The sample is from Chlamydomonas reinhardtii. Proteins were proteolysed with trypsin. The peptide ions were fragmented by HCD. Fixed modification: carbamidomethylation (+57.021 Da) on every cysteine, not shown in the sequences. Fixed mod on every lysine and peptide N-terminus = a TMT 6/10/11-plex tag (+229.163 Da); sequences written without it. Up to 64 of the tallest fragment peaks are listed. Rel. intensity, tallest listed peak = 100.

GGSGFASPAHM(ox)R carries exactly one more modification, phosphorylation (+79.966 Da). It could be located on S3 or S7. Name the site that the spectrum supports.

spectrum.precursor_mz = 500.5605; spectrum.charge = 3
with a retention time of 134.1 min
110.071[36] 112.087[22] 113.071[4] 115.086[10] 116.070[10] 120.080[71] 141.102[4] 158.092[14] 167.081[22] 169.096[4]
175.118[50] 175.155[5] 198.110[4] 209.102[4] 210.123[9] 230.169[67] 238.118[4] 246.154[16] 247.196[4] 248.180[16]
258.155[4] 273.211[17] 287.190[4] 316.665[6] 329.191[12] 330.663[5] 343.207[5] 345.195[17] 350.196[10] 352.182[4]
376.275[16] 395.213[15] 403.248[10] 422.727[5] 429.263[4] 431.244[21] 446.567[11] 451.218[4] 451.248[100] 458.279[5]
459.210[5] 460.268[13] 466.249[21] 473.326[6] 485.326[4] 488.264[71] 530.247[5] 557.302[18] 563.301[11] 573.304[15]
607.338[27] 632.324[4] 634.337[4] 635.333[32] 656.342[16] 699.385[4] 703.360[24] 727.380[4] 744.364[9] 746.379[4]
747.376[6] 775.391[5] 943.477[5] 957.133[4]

S7 is the site: GGSGFAS(ph)PAHM(ox)R. Putting the modification on S7 matches b3 at 431.244, b4 at 488.264 and b5 at 635.333; putting it on S3 does not.

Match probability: 99%
Matched peaks: Imm-H at 110.07, Imm-R-NH3 at 112.09, Imm-F at 120.08, y1-NH3 at 158.09, y1 at 175.12, intact tag at 230.17, y2-CH4SO at 258.16, b1 at 287.19, y3-CH4SO at 395.21, a3 at 403.25, b3 at 431.24, y3 at 459.21, a4 at 460.27, y4-CH4SO at 466.25, b4 at 488.26, y4 at 530.25, y5-CH4SO at 563.30, a5 at 607.34, b5 at 635.33, b7-H3PO4 at 775.39, b9-H3PO4 at 943.48